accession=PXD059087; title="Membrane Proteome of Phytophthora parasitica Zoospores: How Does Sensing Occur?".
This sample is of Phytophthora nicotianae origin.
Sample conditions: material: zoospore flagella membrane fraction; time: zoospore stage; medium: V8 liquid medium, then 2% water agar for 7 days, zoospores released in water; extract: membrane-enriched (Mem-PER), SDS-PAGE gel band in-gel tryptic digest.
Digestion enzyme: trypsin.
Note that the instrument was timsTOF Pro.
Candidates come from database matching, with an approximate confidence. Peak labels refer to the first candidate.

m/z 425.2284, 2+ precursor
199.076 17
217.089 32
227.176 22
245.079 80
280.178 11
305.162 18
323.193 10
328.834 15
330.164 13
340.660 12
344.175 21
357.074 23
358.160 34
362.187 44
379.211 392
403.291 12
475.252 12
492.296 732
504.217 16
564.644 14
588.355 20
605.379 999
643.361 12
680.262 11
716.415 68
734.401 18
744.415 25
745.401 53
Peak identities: 227.176 (int(LL)), 245.079 (b2), 305.162 (y2-NH3), 330.164 (a3), 358.160 (b3), 362.187 (y3-NH3), 379.211 (y3), 492.296 (y4), 588.355 (y5-NH3), 605.379 (y5), 716.415 (y6-H2O)
Best match: DELLGFR
Confidence in the match: 95%
Modified residues: none | Formula: C38H60N10O12 | Monoisotopic mass: 848.4392 Da | Explained intensity: 88% | Backbone bonds with an ion: 3 of 6 | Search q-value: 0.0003 | Stretches of unproven order: D1-E2, G5-R7